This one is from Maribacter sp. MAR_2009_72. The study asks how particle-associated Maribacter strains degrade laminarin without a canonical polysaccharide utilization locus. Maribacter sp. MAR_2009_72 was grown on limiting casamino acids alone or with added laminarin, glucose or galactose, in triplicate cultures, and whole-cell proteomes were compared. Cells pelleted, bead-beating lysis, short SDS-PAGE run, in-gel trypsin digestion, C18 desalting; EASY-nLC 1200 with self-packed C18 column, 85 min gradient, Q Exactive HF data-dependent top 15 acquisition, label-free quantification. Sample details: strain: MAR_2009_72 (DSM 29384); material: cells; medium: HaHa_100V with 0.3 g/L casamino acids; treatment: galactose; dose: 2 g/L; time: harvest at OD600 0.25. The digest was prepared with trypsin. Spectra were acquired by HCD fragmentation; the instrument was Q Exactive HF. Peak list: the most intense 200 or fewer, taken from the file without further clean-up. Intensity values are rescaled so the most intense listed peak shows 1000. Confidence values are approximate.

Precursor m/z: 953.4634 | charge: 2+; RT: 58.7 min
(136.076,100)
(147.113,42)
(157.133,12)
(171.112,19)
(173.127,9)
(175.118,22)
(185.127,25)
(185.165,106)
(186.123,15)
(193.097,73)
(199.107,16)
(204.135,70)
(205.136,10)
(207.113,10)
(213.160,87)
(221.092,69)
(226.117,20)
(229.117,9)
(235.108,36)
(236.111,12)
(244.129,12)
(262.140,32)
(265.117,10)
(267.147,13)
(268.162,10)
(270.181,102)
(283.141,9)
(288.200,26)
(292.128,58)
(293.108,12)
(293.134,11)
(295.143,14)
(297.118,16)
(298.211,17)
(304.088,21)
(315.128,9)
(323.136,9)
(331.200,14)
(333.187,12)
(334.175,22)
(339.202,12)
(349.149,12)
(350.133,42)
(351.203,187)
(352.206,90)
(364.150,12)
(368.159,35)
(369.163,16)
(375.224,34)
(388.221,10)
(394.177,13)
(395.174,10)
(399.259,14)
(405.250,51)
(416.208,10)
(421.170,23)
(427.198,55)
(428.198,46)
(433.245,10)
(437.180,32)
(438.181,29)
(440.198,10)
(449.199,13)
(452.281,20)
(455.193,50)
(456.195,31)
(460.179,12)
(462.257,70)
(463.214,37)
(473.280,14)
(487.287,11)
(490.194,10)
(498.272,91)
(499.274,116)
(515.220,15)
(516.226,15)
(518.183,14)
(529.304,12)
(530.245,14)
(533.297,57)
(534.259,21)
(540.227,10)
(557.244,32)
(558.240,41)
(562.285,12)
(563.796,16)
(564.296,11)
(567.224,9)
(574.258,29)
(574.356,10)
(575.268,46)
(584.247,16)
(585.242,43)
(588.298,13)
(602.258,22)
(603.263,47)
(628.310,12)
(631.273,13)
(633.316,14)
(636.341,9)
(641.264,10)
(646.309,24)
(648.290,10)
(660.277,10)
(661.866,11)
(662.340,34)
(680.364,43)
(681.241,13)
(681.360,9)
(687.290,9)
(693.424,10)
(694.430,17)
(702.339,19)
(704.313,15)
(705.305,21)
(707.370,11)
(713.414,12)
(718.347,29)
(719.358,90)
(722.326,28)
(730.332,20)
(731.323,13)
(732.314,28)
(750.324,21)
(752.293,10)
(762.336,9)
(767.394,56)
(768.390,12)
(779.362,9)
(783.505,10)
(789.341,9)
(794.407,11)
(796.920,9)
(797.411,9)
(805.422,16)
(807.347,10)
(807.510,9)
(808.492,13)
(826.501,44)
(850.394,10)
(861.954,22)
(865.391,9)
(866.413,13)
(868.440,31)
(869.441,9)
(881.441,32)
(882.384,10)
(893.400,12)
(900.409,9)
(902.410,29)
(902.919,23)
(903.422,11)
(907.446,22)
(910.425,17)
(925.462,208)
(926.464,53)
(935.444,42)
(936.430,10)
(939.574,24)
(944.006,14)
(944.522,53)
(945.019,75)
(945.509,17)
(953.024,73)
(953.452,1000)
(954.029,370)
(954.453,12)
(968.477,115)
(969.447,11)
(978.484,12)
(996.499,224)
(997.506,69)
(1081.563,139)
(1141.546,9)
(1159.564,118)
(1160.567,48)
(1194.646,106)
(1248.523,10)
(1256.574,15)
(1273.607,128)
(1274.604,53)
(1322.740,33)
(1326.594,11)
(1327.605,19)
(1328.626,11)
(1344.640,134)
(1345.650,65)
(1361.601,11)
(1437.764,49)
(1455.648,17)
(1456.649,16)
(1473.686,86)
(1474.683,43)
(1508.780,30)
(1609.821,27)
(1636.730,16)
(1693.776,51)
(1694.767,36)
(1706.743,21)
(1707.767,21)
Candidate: VLGYEANYAGTSFASLDK (0.99)
Modifications: none
Formula: C86H128N20O29
Precursor error: -1.8 ppm
Explained intensity: 32%
Cleavages seen: 16 of 17
Observed mass: 1904.912 Da
Annotation:
147.113 y1
262.140 y2
375.224 y3
462.257 y4
533.297 y5
680.364 y6
767.394 y7
868.440 y8
925.462 y9
996.499 y10
1159.564 y11
1273.607 y12
1344.640 y13
1473.686 y14
1693.776 y16
213.160 b2
270.181 b3
433.245 b4
562.285 b5
910.425 b8
244.129 y2-H2O
907.446 y9-H2O
978.484 y10-H2O
1141.546 y11-H2O
1256.574 y12-NH3
1327.605 y13-NH3
893.400 b8-NH3
185.165 a2
405.250 a4
292.128 YAG internal
297.118 EAN-H2O internal
315.128 EAN internal
334.175 LGY internal
349.149 ANY internal
350.133 GYE internal
364.150 YEA internal
421.170 GYEA internal
136.076 Y immonium
293.134 YAG internal isotope
869.441 y8 isotope
926.464 y9 isotope
997.506 y10 isotope
1160.567 y11 isotope
1274.604 y12 isotope
1345.650 y13 isotope
1474.683 y14 isotope
1694.767 y16 isotope